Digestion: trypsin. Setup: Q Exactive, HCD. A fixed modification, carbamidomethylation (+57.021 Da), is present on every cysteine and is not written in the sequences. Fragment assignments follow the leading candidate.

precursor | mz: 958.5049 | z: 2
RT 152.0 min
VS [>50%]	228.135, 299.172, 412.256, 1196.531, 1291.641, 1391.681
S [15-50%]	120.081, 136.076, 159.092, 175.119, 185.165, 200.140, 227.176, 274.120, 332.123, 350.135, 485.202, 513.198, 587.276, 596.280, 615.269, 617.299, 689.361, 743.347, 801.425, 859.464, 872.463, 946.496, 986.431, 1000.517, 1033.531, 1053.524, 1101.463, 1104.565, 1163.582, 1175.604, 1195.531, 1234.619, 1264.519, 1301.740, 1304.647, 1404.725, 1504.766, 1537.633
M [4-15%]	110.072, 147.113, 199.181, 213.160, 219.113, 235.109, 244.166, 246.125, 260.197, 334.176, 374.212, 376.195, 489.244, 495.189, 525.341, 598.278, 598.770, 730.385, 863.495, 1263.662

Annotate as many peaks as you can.
175.12 -> y1+, 489.24 -> y4+, 689.36 -> y6+, 859.46 -> y8+, 946.50 -> y9+, 1033.53 -> y10+, 1104.57 -> y11+, 1175.60 -> y12+, 1304.65 -> y13+, 1391.68 -> y14+, 1504.77 -> y15+, 228.14 -> b2+, 299.17 -> b3+, 412.26 -> b4+, 525.34 -> b5+, 200.14 -> a2+

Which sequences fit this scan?
NIAIISEAASSGISLQADR
Assignment confidence: 0.99

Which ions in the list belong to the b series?
b2, b3, b4 and b5.

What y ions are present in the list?
y1, y4, y6, y8, y9, y10, y11, y12, y13, y14 and y15.

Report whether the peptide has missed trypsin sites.
Missed cleavages: none.